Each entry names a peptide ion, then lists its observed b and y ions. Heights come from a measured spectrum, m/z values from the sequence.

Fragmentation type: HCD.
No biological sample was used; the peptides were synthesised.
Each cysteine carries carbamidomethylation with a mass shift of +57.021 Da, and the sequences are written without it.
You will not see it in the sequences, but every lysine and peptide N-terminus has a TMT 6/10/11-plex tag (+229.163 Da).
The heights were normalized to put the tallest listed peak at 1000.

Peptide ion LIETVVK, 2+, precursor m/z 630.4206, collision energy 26
(343.254) 940 b1
(376.276) 600 y1
(456.338) 670 b2
(475.344) 660 y2
(574.413) 180 y3
(585.381) 700 b3
(675.460) 900 y4
(686.429) 350 b4
(785.497) 560 b5
(804.503) 720 y5
(884.565) 560 b6
(917.587) 1000 y6

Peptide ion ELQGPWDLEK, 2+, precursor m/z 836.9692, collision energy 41
(359.213) 1000 b1
(376.276) 500 y1
(472.297) 460 b2
(505.318) 240 y2
(600.355) 420 b3
(618.402) 430 y3
(657.377) 230 b4
(733.429) 170 y4
(754.430) 20 b5
(919.509) 60 y5
(940.509) 40 b6
(1016.561) 110 y6
(1055.536) 270 b7
(1073.583) 170 y7
(1168.620) 30 b8
(1201.641) 20 y8
(1297.663) 40 b9
(1314.725) 30 y9

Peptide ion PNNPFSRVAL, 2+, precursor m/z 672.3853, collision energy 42
(132.102) 90 y1
(203.139) 100 y2
(302.207) 10 y3
(327.223) 10 b1
(441.266) 290 b2
(458.309) 90 y4
(521.785) 320 b7(2+)
(545.341) 70 y5
(555.309) 1000 b3
(571.319) 60 b8(2+)
(606.838) 50 b9(2+)
(652.362) 50 b4
(692.409) 30 y6
(789.462) 280 y7
(799.430) 150 b5
(886.462) 150 b6
(903.505) 160 y8
(1017.548) 60 y9

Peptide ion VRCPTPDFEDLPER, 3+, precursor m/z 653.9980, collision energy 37
(175.119) 570 y1
(243.174) 140 b2(2+)
(304.162) 30 y2
(323.189) 110 b3(2+)
(329.239) 60 b1
(371.715) 110 b4(2+)
(401.214) 240 y3
(422.239) 150 b5(2+)
(470.765) 20 b6(2+)
(485.340) 70 b2
(514.298) 1000 y4
(528.279) 700 b7(2+)
(559.262) 30 y9(2+)
(601.813) 90 b8(2+)
(629.325) 210 y5
(645.370) 10 b3
(666.334) 120 b9(2+)
(723.848) 930 b10(2+)
(742.423) 20 b4
(758.368) 100 y6
(780.390) 100 b11(2+)
(828.916) 10 b12(2+)
(843.471) 40 b5
(893.438) 40 b13(2+)
(905.436) 280 y7
(1020.463) 90 y8
(1055.551) 30 b7
(1117.516) 220 y9
(1218.564) 20 y10
(1315.616) 50 y11
(1446.688) 30 b10

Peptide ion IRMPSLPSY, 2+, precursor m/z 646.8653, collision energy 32
(182.081) 120 y1
(269.113) 170 y2
(343.254) 50 b1
(366.166) 880 y3
(407.744) 230 b5(2+)
(464.286) 320 b6(2+)
(479.250) 60 y4
(499.355) 80 b2
(512.812) 390 b7(2+)
(556.328) 480 b8(2+)
(630.396) 80 b3
(663.335) 60 y6
(814.481) 190 b5
(927.565) 1000 b6
(950.476) 110 y8
(1111.650) 70 b8

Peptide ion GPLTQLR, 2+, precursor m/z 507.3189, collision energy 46
(175.119) 1000 y1
(287.192) 780 b1
(288.203) 180 y2
(384.244) 190 b2
(416.262) 100 y3
(497.328) 760 b3
(517.309) 120 y4
(598.376) 400 b4
(630.393) 50 y5
(726.435) 160 b5
(727.446) 180 y6

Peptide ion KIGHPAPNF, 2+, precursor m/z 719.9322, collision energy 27
(166.086) 20 y1
(280.129) 30 y2
(377.182) 400 y3
(447.800) 160 b4(2+)
(448.219) 30 y4
(496.326) 70 b5(2+)
(531.845) 1000 b6(2+)
(545.272) 200 y5
(580.371) 20 b7(2+)
(587.428) 40 b1
(637.393) 140 b8(2+)
(682.331) 20 y6
(700.512) 30 b2
(739.352) 10 y7
(757.534) 50 b3
(852.436) 10 y8
(894.593) 290 b4
(1062.682) 180 b6

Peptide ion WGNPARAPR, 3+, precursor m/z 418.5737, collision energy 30
(175.119) 380 y1
(272.172) 140 y2
(285.677) 20 y5(2+)
(334.204) 120 y6(2+)
(343.209) 290 y3
(391.225) 40 y7(2+)
(416.250) 120 b1
(419.736) 210 y8(2+)
(456.256) 160 b6(2+)
(473.271) 330 b2
(491.775) 60 b7(2+)
(499.310) 40 y4
(587.314) 1000 b3
(667.400) 40 y6
(755.404) 60 b5
(838.464) 40 y8

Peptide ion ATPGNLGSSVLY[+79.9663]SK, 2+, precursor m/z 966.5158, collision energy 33
(301.207) 380 b1
(376.276) 220 y1
(402.255) 1000 b2
(463.308) 230 y2
(556.329) 50 b4
(670.372) 170 b5
(706.337) 190 y3
(765.892) 180 y12(2+)
(783.456) 150 b6
(816.416) 110 y13(2+)
(819.422) 190 y4
(840.478) 70 b7
(918.490) 110 y5
(927.510) 100 b8
(1005.522) 100 y6
(1014.542) 70 b9
(1092.554) 70 y7
(1113.610) 90 b10
(1149.575) 170 y8
(1226.694) 70 b11
(1262.660) 80 y9
(1376.702) 30 y10
(1433.724) 80 y11
(1469.724) 30 b12
(1530.777) 300 y12
(1556.756) 20 b13
(1631.824) 30 y13